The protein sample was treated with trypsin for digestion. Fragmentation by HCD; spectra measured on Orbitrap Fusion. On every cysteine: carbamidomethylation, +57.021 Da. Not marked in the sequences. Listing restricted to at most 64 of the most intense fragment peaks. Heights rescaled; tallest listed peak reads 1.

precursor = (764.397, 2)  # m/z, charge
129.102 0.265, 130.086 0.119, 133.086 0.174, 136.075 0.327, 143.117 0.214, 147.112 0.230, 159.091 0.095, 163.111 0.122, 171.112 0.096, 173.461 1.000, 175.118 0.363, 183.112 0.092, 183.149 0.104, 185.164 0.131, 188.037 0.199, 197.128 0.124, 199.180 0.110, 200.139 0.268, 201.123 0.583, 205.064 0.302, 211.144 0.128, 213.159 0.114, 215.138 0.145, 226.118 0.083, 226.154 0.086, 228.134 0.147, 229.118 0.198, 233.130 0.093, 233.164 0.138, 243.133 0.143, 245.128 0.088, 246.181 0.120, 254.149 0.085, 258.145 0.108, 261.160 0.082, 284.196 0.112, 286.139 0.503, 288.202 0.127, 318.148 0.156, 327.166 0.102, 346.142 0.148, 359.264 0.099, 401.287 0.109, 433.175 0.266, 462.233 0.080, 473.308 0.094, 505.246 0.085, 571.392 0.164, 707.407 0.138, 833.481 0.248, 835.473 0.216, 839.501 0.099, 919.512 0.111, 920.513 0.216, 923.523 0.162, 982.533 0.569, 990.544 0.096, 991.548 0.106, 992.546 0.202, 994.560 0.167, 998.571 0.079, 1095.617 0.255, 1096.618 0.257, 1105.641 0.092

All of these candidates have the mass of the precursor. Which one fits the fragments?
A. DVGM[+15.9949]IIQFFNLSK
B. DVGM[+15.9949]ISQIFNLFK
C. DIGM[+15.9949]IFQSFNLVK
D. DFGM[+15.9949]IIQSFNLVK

Answer: C
b and y ions matched: 1 for A, 1 for B, 11 for C and 6 for D.

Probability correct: 99%
Fragment annotation: 147.112 y1, 246.181 y2, 359.264 y3, 473.308 y4, 707.407 y6, 835.473 y7, 982.533 y8, 1095.617 y9, 229.118 b2, 286.139 b3, 433.175 b4, 129.102 y1-H2O, 130.086 y1-NH3, 201.123 a2, 258.145 a3, 318.148 int IGM[+15.9949], 462.233 int SFNL, 1096.618 y9 isotope